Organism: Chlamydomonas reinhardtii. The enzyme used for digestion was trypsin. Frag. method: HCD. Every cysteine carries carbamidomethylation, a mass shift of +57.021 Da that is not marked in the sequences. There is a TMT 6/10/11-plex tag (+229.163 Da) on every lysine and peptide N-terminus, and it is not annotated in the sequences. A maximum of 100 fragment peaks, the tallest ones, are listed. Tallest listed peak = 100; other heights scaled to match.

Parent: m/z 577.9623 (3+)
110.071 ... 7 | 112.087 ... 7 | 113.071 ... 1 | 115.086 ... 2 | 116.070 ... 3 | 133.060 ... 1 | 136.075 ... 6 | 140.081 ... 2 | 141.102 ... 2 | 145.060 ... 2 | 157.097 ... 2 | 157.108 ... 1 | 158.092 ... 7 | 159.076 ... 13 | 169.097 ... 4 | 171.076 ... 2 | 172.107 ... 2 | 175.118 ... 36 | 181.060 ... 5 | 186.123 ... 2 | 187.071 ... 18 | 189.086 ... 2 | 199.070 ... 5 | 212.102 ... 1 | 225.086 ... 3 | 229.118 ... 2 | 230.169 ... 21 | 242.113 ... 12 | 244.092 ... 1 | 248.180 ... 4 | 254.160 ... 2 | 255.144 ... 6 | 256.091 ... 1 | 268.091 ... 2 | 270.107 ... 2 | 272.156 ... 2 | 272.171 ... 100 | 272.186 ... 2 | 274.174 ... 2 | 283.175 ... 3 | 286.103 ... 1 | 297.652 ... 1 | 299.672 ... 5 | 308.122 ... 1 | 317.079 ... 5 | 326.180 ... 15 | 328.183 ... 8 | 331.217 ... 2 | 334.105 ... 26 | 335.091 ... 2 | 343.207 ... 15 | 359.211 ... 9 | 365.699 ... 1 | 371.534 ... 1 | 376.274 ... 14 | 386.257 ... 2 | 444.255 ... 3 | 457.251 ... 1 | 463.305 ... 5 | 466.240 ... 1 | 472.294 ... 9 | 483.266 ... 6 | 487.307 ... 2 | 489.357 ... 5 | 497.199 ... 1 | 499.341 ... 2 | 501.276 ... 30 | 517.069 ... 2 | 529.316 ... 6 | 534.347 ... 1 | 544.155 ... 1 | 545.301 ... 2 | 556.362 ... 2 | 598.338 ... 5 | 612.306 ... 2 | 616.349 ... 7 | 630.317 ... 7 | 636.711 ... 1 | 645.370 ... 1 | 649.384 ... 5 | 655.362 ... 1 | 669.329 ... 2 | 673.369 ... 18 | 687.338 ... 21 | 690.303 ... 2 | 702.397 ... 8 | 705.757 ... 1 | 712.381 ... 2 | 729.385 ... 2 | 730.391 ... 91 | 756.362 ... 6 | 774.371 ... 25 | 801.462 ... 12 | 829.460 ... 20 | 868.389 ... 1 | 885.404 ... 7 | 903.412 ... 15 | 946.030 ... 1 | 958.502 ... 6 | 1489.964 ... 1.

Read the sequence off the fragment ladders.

The precursor, m/z 577.9623 with charge state 3+, has neutral mass 1730.865 Da.

y fragments, read from the C-terminus, starting with one water and one proton (19.018):
y1 175.118: +156.100 = R
y3 343.207: +168.089 = a gap consistent with A + P
y4 444.255: +101.048 = T
y5 501.276: +57.021 = G
y6 630.317: +129.041 = E
y7 687.338: +57.021 = G
y8 774.371: +87.033 = S
y9 903.412: +129.041 = E
Last y -> MH+ (whole peptide): 828.46 = residues left unassigned

b ladder, starting at 1.007 for a proton, read from the N-terminus:
b1 359.211: +358.204 = E with the terminal +229.16
b2 472.294: +113.083 = L/I
b3 529.316: +57.022 = G
b4 616.349: +87.033 = S
b5 673.369: +57.020 = G
b6 730.391: +57.022 = G
b7 829.460: +99.069 = V
b8 958.502: +129.042 = E

What the steps support is ELGSGGVESGEGT[168.089 Da]R; they leave the rest open. L is written for L/I.

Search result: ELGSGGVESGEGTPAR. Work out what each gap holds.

PA accounts for the 168.089 gap (calc. 168.090).
The peptide's calculated mass is 1730.864 Da.

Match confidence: 95%
Ions assigned:
- 112.087: imm R-NH3
- 141.102: int(PA-CO)
- 145.060: int(GS)
- 157.097: int(GV)
- 157.108: y1-H2O
- 158.092: y1-NH3
- 159.076: int(GT)
- 169.097: int(PA)
- 172.107: y3(2+)
- 175.118: y1
- 187.071: int(GE)
- 229.118: int(VE)
- 230.169: intact tag
- 244.092: int(GEG)
- 326.180: y3-NH3
- 331.217: a1
- 343.207: y3
- 359.211: b1
- 444.255: y4
- 472.294: b2
- 483.266: y5-H2O
- 501.276: y5
- 529.316: b3
- 598.338: b4-H2O
- 612.306: y6-H2O
- 616.349: b4
- 630.317: y6
- 645.370: a5
- 655.362: b5-H2O
- 669.329: y7-H2O
- 673.369: b5
- 687.338: y7
- 702.397: a6
- 712.381: b6-H2O
- 730.391: b6
- 756.362: y8-H2O
- 774.371: y8
- 801.462: a7
- 829.460: b7
- 885.404: y9-H2O
- 903.412: y9
- 958.502: b8